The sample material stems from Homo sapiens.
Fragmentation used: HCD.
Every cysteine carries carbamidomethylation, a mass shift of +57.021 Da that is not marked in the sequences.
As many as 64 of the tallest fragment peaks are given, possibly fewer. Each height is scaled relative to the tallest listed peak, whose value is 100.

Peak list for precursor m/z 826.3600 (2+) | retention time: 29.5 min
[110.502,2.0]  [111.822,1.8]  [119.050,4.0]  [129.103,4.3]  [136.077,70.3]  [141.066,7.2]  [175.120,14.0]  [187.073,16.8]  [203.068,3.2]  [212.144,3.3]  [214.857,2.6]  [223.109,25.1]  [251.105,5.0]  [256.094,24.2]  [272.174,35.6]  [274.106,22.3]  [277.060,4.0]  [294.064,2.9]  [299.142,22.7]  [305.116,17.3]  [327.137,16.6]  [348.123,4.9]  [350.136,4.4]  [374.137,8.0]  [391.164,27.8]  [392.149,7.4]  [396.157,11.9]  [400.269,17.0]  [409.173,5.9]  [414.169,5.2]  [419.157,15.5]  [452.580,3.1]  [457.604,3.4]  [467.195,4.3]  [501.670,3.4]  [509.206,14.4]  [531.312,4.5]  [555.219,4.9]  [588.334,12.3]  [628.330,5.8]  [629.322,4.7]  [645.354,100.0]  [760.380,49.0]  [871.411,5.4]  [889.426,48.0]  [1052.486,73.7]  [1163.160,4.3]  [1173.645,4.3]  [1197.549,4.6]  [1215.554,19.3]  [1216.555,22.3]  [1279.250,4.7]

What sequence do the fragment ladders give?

With a charge of 2+, the precursor at m/z 826.3600 amounts to 1650.705 Da as a neutral molecule.

y ions: C-terminus first, starting mass water plus a proton (19.018):
y1 175.120: +156.102 = R
y2 272.174: +97.054 = P
y3 400.269: +128.095 = K
y4 531.312: +131.043 = M
y5 588.334: +57.022 = G
y6 645.354: +57.020 = G
y7 760.380: +115.026 = D
y8 889.426: +129.046 = E
y9 1052.486: +163.060 = Y
y10 1215.554: +163.068 = Y
Last y -> MH+ (whole peptide): 436.16 = a gap of unknown composition

b series read N-terminus first; origin at a proton (1.007):
b? 187.073: +186.066 = a gap that fits W, or A + D, or E + G (order open)
b? 274.106: +87.033 = S

Joining the ladders at b 274.106 and y 1215.554: 163.06 = Y

The steps fix [gap 186.066]SYYYEDGGMKPR, where a mass stands for residues that they leave open.

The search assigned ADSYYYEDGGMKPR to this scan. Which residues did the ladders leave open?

186.066 Da is AD, whose residues add up to 186.064.
Whole peptide: calculated 1650.698 Da, measured 1650.705.

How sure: 0.99
Peak annotations:
immonium Y	136.08
y1	175.12
b2	187.07
int DS	203.07
int SY-28	223.11
int SY	251.11
b3-18	256.09
y2	272.17
b3	274.11
int YY-28	299.14
int YY	327.14
int SYY-18	396.16
y3	400.27
int SYY	414.17
b4-18	419.16
y4	531.31
y5	588.33
y6-17	628.33
y6	645.35
y7	760.38
y8-18	871.41
y8	889.43
y9	1052.49
y10-18	1197.55
y10	1215.55
y10 iso1	1216.56